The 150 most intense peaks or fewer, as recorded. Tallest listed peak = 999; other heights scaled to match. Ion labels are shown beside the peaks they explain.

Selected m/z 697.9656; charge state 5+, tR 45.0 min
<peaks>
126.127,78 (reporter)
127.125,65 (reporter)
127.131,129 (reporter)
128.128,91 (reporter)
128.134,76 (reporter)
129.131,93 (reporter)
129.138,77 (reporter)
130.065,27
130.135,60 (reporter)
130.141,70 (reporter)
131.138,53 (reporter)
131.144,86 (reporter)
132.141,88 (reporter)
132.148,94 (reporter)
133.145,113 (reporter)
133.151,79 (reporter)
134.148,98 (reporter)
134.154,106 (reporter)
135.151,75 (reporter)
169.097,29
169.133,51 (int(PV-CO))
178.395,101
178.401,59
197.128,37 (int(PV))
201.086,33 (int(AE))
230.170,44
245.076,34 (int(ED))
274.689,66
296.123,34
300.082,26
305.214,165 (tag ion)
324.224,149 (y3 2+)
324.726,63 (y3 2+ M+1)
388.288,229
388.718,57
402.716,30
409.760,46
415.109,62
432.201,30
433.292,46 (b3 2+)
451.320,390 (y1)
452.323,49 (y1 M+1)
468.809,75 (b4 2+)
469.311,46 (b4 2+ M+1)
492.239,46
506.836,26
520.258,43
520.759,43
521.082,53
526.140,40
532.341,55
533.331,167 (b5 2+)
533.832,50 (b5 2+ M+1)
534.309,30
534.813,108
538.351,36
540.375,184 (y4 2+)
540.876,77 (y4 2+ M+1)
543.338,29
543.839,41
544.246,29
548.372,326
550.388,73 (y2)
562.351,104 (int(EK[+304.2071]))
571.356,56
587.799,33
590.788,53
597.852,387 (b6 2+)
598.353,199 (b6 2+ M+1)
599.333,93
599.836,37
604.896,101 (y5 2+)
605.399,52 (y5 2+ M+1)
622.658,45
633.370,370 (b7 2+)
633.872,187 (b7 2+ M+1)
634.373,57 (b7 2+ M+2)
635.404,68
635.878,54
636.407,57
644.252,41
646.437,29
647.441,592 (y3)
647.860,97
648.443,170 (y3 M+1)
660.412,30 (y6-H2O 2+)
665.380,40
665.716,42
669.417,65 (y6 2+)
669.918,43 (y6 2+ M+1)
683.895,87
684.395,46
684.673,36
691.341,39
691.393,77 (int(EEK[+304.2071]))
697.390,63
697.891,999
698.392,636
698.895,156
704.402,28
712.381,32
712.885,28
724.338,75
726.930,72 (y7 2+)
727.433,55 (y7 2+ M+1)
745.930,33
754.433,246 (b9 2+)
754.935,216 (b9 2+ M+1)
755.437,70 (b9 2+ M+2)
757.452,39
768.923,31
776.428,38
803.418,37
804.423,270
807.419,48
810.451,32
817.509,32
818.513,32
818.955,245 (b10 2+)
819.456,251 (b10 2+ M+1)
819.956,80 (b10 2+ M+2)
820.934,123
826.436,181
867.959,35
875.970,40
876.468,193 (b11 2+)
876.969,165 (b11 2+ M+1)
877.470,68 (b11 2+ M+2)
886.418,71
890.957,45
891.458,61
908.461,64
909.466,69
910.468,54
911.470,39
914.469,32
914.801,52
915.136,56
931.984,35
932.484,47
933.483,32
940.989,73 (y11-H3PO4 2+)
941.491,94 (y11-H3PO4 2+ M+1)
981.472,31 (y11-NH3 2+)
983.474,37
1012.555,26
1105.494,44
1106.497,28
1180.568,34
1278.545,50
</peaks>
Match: [+304.2071]-K[+304.2071]GAAEEAELEDS[+79.9663]DDEEK[+304.2071]PVK[+304.2071]
Estimated confidence: very high, 99%
Mods: a TMTpro tag on the N-terminus, a TMTpro tag on K1, phosphorylation on S12, a TMTpro tag on K17 and a TMTpro tag on K20 | Formula: C122[13C]28H246N27[15N]8O55P | Theoretical neutral mass: 3484.7968 Da | Bond coverage: 15 of 19 | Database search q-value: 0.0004 | Neutral mass: 3484.792 Da

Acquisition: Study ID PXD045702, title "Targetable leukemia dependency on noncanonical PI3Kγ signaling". Derived from Homo sapiens. Conditions of this sample: extract: phosphopeptide enrichment (Fe-NTA). Cleavage enzyme: trypsin. Instrument: Orbitrap Fusion Lumos, HCD.